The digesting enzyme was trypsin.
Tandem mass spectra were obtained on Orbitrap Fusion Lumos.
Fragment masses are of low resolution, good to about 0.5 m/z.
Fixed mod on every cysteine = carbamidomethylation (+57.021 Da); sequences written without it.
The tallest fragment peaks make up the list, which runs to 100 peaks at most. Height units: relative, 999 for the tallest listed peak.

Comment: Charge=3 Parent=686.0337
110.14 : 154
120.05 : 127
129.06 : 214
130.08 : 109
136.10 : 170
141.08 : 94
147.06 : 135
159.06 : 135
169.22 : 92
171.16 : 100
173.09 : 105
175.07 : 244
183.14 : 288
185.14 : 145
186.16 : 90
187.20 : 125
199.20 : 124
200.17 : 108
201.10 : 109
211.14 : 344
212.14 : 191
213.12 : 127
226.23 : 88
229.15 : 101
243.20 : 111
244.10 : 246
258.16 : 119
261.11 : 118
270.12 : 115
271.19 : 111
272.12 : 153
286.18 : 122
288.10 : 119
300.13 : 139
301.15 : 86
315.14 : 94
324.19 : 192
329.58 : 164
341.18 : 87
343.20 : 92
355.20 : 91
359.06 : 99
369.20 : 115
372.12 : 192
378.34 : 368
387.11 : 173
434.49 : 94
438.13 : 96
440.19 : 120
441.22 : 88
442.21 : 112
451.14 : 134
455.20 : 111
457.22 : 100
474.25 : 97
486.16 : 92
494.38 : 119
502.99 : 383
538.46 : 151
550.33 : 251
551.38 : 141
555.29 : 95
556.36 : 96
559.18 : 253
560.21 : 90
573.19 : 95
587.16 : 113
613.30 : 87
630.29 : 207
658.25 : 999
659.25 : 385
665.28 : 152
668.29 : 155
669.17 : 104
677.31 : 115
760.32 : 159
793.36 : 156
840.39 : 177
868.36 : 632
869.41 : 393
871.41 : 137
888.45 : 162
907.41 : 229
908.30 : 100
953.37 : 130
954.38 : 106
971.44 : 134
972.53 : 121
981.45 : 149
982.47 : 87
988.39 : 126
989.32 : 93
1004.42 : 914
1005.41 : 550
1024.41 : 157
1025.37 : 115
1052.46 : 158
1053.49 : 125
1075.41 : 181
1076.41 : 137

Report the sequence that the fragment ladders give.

Precursor at m/z 686.0337 and 3+, hence neutral mass 2055.079 Da.

The y series is read from the C-terminus and starts from water plus a proton (19.018):
y1 175.07: +156.05 = R
y2 288.10: +113.03 = L/I
y3 451.14: +163.04 = Y
y4 550.33: +99.19 = V
y5 665.28: +114.95 = D
y6 793.36: +128.08 = K/Q
y7 907.41: +114.05 = N
y8 1004.42: +97.01 = P
y9 1075.41: +70.99 = A
From the last y ion to the intact peptide (MH+): 980.68 = a gap, not read here

With a proton (1.007) as the starting point, the b ladder from the N-terminus reads:
b2 272.12: +271.11 = a gap, perhaps D + R
b3 387.11: +114.99 = D
b5 559.18: +172.07 = a gap, perhaps A + T, or D + G
b6 658.25: +99.07 = V
b8 868.36: +210.11 = a gap, perhaps L/I + P
b9 981.45: +113.09 = L/I
b10 1052.46: +71.01 = A

Result: [271.11]D[172.07]V[210.11]LAPN(K/Q)DVYLR, incomplete where a mass is shown. Read L as L or I.

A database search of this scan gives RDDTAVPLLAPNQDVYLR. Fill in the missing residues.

271.11: RD, 271.128 by calculation
172.07: TA, 172.085 by calculation
210.11: PL, 210.137 by calculation
The whole peptide comes to 2055.075 Da, against 2055.079 measured.

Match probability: 99%
Identified fragments: a1 at 129.06, imm(Y) at 136.10, y1 at 175.07, a2 at 244.10, y2-H2O at 270.12, b2 at 272.12, y2 at 288.10, b6++ at 329.58, a3 at 359.06, b7++ at 378.34, b3 at 387.11, y3 at 451.14, y8++ at 502.99, y9++ at 538.46, y4 at 550.33, b5 at 559.18, b5 iso1 at 560.21, b6 at 658.25, b6 iso1 at 659.25, y5 at 665.28, y6 at 793.36, b8 at 868.36, b8 iso1 at 869.41, y7 at 907.41, y7 iso1 at 908.30, b9 at 981.45, b9 iso1 at 982.47, y8 at 1004.42, y8 iso1 at 1005.41, b10 at 1052.46, b10 iso1 at 1053.49, y9 at 1075.41, y9 iso1 at 1076.41